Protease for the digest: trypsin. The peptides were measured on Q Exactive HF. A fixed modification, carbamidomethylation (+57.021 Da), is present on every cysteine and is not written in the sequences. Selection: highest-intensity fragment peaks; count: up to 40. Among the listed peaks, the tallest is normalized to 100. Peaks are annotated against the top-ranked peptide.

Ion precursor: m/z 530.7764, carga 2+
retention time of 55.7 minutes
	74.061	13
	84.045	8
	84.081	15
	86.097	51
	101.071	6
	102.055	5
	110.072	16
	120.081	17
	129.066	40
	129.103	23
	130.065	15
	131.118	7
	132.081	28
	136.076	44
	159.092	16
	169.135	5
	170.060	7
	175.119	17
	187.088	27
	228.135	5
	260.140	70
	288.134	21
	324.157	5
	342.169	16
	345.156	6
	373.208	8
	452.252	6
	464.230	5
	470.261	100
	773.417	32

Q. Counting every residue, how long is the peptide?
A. Its length is 9 residues.

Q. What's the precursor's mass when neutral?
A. It comes to 1059.538 Da, via (m/z − 1.00728) × 2.

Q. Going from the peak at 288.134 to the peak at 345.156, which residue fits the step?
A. The peaks are 57.022 apart, matching glycine (G) with residue mass 57.021.

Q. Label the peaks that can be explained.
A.
- y4, 470.261
- a2, 260.140
- y7, 773.417
- y1-H2O, 129.103
- b2, 288.134
- F immonium, 120.081
- W immonium, 159.092
- K-NH3 immonium, 84.081
- a1, 74.061
- E-H2O immonium, 84.045
- y3, 373.208
- y4-H2O, 452.252
- b3, 345.156
- internal-PPE, 324.157
- E immonium, 102.055

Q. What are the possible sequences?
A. TWGFVPPEK
Chance of being right: 99%
Close rivals: none in contention

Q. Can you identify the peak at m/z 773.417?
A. Ion: y7. m/z: 773.417. Corresponds to the last 7 residues (GFVPPEK), charge 1+.

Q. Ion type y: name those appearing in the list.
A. y3, y4 and y7.

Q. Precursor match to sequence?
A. The error is -0.6 ppm relative to the theoretical m/z of 530.7767.

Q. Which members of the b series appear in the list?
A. b2 and b3.